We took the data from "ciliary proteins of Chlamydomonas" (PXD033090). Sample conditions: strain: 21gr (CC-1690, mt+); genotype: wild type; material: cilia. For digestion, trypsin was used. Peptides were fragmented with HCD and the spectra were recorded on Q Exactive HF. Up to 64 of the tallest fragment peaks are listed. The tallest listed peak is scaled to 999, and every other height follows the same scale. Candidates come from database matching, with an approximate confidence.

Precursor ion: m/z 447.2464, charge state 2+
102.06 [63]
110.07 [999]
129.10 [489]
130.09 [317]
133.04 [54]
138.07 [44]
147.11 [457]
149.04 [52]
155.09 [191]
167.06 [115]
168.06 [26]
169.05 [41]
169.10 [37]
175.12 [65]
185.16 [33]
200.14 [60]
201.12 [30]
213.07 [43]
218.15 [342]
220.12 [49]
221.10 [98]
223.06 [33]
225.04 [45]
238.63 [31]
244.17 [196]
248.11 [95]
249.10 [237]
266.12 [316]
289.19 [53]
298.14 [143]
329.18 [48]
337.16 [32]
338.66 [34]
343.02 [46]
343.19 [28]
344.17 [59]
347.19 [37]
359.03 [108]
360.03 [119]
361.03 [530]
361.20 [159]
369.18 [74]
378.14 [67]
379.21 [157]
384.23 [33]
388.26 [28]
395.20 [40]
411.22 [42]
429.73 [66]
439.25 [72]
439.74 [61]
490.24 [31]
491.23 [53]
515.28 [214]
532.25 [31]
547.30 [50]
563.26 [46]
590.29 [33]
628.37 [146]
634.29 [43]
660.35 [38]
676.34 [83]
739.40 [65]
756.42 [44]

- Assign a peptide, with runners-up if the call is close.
  HQLPAEAK [near certain, 99%]

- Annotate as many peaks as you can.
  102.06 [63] imm(E)
110.07 [999] imm(H)
129.10 [489] y1-H2O
130.09 [317] y1-NH3
133.04 [54] n/a
138.07 [44] n/a
147.11 [457] y1
149.04 [52] n/a
155.09 [191] n/a
167.06 [115] n/a
168.06 [26] n/a
169.05 [41] n/a
169.10 [37] int(PA)
175.12 [65] n/a
185.16 [33] n/a
200.14 [60] y2-H2O
201.12 [30] y2-NH3
213.07 [43] n/a
218.15 [342] y2
220.12 [49] n/a
221.10 [98] n/a
223.06 [33] n/a
225.04 [45] n/a
238.63 [31] b4²⁺
244.17 [196] n/a
248.11 [95] b2-H2O
249.10 [237] b2-NH3
266.12 [316] b2
289.19 [53] n/a
298.14 [143] int(PAE)
329.18 [48] y3-H2O
337.16 [32] n/a
338.66 [34] n/a
343.02 [46] n/a
343.19 [28] n/a
344.17 [59] n/a
347.19 [37] y3
359.03 [108] n/a
360.03 [119] n/a
361.03 [530] n/a
361.20 [159] b3-H2O
369.18 [74] int(PAEA)
378.14 [67] n/a
379.21 [157] b3
384.23 [33] n/a
388.26 [28] n/a
395.20 [40] n/a
411.22 [42] int(LPAE)
429.73 [66] n/a
439.25 [72] n/a
439.74 [61] n/a
490.24 [31] n/a
491.23 [53] n/a
515.28 [214] y5
532.25 [31] n/a
547.30 [50] b5
563.26 [46] n/a
590.29 [33] n/a
628.37 [146] y6
634.29 [43] n/a
660.35 [38] n/a
676.34 [83] b6
739.40 [65] y7-NH3
756.42 [44] y7

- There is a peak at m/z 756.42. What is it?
  The m/z 756.42 peak is y7, meaning the last 7 residues (QLPAEAK), charge 1+.

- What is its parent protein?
  Dynein-1-alpha heavy chain, flagellar inner arm I1 complex (DHC1, Q9SMH3), residues 1628 to 1635; it is shared, with other genes numbering 1.